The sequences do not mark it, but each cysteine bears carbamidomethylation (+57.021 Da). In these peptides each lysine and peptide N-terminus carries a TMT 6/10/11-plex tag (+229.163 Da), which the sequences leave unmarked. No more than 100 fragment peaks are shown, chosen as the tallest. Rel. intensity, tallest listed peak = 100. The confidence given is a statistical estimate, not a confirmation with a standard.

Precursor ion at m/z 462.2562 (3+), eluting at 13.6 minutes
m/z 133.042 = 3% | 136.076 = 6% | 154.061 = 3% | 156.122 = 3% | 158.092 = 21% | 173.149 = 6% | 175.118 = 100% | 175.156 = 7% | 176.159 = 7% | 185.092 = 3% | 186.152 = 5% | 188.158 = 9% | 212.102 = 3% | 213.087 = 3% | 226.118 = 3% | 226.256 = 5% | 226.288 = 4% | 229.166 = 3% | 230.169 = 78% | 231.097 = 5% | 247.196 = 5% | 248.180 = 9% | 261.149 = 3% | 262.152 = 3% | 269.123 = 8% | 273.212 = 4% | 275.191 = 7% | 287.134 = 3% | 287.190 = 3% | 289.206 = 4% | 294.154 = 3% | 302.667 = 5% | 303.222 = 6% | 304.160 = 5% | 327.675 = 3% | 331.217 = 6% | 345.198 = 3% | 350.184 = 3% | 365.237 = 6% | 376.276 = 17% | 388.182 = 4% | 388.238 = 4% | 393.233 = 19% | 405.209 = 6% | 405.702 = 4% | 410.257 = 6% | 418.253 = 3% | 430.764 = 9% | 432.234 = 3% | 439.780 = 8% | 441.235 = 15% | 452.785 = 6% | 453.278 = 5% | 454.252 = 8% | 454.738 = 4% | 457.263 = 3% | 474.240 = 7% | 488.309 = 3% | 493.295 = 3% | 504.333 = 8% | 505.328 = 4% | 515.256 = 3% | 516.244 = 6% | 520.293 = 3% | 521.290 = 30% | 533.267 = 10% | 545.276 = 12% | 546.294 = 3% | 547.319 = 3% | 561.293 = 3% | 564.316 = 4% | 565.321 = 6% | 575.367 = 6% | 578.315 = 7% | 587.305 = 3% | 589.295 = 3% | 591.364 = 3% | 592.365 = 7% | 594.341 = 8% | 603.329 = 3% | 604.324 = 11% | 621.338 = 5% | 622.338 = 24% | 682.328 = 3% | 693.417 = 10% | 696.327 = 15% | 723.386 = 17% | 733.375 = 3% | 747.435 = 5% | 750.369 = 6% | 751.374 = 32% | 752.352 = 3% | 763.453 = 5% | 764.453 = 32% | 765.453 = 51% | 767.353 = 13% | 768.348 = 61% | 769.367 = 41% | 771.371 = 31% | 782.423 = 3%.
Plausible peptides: {"DEAHQAQK": "90%"}
PTMs: only the fixed ones | Elemental formula: C53[13C]8H99N15[15N]2O19 | Precursor error: -3.2 ppm | Explained intensity: 14% | Bonds covered: 7 of 7 | From protein: Serine/threonine-protein phosphatase 2A 56 kDa regulatory subunit gamma isoform (PPP2R5C, Q13362) | Location: 477-484 | Measured neutral mass: 1383.747 Da
Peaks accounted for:
tag ion	230.17
b1	345.20
y1	376.28
b5++	405.70
b2	474.24
y2	504.33
b3	545.28
y3	575.37
b4	682.33

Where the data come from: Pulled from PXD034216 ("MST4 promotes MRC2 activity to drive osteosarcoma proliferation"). Sample organism: Homo sapiens. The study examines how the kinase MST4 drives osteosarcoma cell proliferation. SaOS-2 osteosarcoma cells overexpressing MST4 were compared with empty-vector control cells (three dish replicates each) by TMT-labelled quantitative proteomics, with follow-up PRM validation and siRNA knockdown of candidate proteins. Experimental condition: strain: SaOS-2; material: osteosarcoma cells; tmt mix: MST4 overexpression and empty vector control, three replicates each. Proteins were proteolysed with trypsin. Instrument: Orbitrap Fusion (fragmentation by HCD).